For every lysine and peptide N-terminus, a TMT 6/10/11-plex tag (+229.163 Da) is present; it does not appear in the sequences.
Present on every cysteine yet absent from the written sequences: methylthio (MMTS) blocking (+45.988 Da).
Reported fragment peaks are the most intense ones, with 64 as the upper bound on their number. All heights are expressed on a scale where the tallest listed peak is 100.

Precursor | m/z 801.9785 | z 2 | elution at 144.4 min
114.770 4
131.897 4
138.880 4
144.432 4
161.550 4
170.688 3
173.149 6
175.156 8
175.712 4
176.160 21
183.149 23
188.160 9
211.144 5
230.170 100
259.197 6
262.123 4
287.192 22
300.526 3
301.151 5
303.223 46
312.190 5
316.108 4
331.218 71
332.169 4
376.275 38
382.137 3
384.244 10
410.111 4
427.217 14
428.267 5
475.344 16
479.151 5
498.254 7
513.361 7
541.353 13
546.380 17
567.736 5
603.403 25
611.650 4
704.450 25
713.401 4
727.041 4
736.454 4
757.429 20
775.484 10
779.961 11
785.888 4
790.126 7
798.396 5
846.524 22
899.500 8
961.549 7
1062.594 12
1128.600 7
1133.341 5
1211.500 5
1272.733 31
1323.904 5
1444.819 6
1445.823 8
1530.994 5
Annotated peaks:
183.149,internal PI-CO
211.144,internal PI
230.170,cleaved tag
301.151,internal AATG
303.223,a1+
312.190,internal PIT
331.218,b1+
376.275,y1+
427.217,internal PITD
428.267,b2+
475.344,y2+
498.254,internal PITDA
513.361,a3+
541.353,b3+
546.380,y3+
603.403,y4+
704.450,y5+
757.429,b5+
775.484,y6+
846.524,y7+
899.500,b7+
961.549,y8+
1062.594,y9+
1128.600,b10+
1272.733,y11+
Best hit: TPITDAATGAVK - 99%
Elemental formula: C65[13C]8H125N15[15N]2O22
Calculated mass: 1601.9394 Da
Error: +1.9 ppm
Intensity explained: 71%
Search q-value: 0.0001
From protein: Very long-chain specific acyl-CoA dehydrogenase, mitochondrial (ACADVL, G1SS41)
Residues: 264-275
Taxon: Oryctolagus cuniculus
Precursor neutral mass: 1601.942 Da
Order not fixed by the main ion series: none

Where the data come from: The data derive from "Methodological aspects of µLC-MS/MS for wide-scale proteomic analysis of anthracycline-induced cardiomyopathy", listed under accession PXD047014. Organism of origin: Oryctolagus cuniculus. Experimental condition: strain: New Zealand White; material: left ventricular myocardium; tmt channels: daunorubicin-treated and saline control, 3 animals each. Digest: trypsin. Instrument: Q Exactive, HCD.